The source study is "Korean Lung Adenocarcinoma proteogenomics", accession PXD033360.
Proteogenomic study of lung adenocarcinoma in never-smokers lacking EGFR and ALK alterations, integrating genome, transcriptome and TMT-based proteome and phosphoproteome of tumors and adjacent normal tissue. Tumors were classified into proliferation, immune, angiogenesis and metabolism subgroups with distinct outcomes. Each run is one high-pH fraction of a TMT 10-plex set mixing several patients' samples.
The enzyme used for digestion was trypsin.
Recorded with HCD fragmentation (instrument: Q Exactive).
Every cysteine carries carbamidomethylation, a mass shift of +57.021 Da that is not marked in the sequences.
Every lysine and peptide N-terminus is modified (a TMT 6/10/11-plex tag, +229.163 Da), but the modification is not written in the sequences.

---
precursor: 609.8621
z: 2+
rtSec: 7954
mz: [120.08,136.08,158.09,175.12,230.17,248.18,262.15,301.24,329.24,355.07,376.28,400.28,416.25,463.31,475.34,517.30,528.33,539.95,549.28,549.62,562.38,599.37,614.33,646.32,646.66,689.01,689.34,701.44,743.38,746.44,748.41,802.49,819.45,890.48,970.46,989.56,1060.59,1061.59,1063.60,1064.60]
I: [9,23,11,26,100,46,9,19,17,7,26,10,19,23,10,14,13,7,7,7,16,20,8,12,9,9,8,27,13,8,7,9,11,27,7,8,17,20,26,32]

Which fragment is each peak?
120.08	imm F
158.09	y1-NH3+
175.12	y1+
230.17	intact tag
301.24	a1+
329.24	b1+
400.28	b2+
528.33	b4+
599.37	b5+
746.44	b6+
748.41	y7+
819.45	y8+
890.48	y9+

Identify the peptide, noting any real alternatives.
VAAGAFQGLR - very strong